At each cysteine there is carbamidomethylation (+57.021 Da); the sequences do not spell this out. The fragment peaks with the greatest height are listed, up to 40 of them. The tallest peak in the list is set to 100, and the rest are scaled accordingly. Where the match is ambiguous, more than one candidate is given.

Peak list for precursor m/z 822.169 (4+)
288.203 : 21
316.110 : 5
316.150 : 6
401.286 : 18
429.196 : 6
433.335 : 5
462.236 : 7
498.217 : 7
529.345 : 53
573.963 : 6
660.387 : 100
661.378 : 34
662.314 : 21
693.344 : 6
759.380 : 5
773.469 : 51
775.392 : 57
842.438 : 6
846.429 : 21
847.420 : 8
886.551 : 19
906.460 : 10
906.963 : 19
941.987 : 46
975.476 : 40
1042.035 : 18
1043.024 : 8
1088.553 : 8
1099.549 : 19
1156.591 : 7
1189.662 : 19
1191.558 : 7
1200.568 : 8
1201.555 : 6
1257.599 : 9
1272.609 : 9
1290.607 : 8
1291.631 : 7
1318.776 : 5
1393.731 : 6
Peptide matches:
#1 KAFDEAIAELDSLAEDSYKDSTLIMQLLR - 99%
Modified residues: none | Theoretical neutral mass: 3284.6486 Da | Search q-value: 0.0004 | Protein: 14-3-3 protein epsilon (TRIADDRAFT_63383, B3S6H3) | Protein positions: 197-225 | Residues whose order the peaks leave open: K1-D4, E5-A6, E15-K19, D20-T22, L28-R29
Assigned peaks:
ion	m/z
y2 +LR	288.20
y3 +L	401.29
y4 +Q	529.35
y5 +M	660.39
y6 +I	773.47
y7 +L	886.55
y10 +DST	1189.66
y15 2+	906.46
y16 2+ +A	941.99
y18 2+ +SL	1042.04
y19 2+ +D	1099.55
b4	462.24
b6 +EA	662.31
b7 +I	775.39
b8 +A	846.43
b9 +E	975.48
b10 +L	1088.55
b12 +DS	1290.61
b22 2+	1200.57
b12-H2O	1272.61
b13-H2O 2+	693.34
b22-H2O 2+	1191.56
internal LDS	316.15
internal DEAI	429.20
y15 2+ isotope	906.96

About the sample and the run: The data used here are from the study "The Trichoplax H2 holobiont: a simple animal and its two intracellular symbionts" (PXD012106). The sample derives from Trichoplax sp. H2. Sample details: material: whole animals. Enzyme used for proteolysis: trypsin. Fragmentation by HCD; spectra measured on Q Exactive.